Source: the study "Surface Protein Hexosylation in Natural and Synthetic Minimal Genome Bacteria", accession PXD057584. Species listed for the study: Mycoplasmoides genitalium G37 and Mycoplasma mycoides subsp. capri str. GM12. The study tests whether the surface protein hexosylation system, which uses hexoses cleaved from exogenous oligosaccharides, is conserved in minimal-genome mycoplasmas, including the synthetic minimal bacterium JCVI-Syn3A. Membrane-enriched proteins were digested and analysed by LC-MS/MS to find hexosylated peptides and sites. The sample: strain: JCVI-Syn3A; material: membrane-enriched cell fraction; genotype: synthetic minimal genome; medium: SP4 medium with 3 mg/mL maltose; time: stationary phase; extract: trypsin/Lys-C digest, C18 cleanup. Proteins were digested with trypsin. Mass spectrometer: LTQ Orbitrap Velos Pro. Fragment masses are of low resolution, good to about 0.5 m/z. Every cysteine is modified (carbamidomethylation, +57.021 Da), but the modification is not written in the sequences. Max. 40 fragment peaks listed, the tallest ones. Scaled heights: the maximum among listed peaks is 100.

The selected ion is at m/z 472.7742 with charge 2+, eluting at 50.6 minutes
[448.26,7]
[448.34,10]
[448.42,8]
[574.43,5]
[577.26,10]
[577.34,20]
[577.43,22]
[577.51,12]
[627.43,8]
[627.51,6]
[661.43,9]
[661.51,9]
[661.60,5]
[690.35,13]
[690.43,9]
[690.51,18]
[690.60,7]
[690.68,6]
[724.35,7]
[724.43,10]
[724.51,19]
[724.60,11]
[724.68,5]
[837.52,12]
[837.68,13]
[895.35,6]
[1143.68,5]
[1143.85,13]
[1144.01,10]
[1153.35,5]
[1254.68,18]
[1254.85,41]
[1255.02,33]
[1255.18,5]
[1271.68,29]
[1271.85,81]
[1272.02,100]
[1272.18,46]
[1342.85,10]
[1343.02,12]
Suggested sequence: LGISAIQDK
Chance of being right: 0.60
Not ruled out: none
Observed mass: 943.534 Da
Marked peaks:
mz,ion
574.43,y5
661.43,y6